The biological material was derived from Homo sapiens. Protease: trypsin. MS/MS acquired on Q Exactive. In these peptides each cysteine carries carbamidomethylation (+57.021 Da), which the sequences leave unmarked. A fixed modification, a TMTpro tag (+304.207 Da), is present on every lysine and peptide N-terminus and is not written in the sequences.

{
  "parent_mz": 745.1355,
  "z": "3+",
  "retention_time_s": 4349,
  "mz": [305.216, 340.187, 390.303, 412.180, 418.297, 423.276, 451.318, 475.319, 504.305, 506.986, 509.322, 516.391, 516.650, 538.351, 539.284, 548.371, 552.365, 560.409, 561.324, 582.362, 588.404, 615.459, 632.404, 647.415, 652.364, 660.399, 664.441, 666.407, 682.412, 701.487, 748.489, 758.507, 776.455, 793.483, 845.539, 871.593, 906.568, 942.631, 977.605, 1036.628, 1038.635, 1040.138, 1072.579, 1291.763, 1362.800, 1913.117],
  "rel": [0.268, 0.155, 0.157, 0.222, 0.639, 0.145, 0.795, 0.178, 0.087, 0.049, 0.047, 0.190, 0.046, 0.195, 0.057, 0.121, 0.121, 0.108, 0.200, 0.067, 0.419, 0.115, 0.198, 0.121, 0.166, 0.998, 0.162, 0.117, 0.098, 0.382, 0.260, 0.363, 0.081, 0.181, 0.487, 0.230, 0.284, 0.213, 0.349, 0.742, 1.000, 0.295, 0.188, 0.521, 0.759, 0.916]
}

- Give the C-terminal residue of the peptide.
  Residue: lysine (K).

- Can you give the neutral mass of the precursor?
  The expression (m/z − 1.00728) × 3 evaluates to 2232.385 Da.

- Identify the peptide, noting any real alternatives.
  LGLLGLANSLAIEGRK [99%]

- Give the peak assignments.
  451.318  y1
1362.800  y10
418.297  b1
1291.763  y9
588.404  b3
701.487  b4
758.507  b5
977.605  y6
906.568  y5
305.216  cleaved tag
871.593  b6
942.631  b7
793.483  y4
475.319  b2
664.441  y3
390.303  a1
647.415  y3-NH3
560.409  a3
776.455  y4-NH3